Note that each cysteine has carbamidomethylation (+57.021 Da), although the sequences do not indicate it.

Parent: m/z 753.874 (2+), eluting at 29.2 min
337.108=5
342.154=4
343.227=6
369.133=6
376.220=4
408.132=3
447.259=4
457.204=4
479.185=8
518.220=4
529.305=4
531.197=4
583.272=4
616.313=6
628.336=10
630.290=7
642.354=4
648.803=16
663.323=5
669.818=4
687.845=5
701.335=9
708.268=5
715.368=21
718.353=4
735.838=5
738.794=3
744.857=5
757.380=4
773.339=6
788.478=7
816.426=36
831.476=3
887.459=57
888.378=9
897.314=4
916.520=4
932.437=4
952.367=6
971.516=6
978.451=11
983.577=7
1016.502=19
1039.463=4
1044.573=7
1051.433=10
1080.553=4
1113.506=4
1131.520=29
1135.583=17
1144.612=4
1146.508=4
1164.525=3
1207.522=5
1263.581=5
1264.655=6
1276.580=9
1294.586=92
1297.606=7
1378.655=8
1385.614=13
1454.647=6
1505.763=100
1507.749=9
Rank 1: LVYDEATGEWVPK
Match confidence: confident
Modifications: none
Elemental formula: C70H103N15O22
Monoisotopic mass: 1505.7402 Da
Cleavages seen: 9 of 12
Taxon: Periconia digitata
Neutral mass: 1505.733 Da
Order taken from the database: L1-V2, G8-E9, P12-K13
Fragment matches:
343.23  y3
376.22  b3
529.31  y4
715.37  y6
744.86  p-H2O²⁺
816.43  y7
887.46  y8
978.45  b9
1016.50  y9
1113.51  y10-H2O
1131.52  y10
1146.51  b10-H2O
1164.53  b10
1263.58  b11
1276.58  y11-H2O
1294.59  y11

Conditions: The biological material was derived from Periconia digitata. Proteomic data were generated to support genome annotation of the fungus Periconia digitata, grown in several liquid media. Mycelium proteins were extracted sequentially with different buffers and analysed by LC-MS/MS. Sample conditions: strain: Y3 (CNCM I-4278); material: mycelium. Protease used: trypsin. The experiment used timsTOF Pro as its mass spectrometer.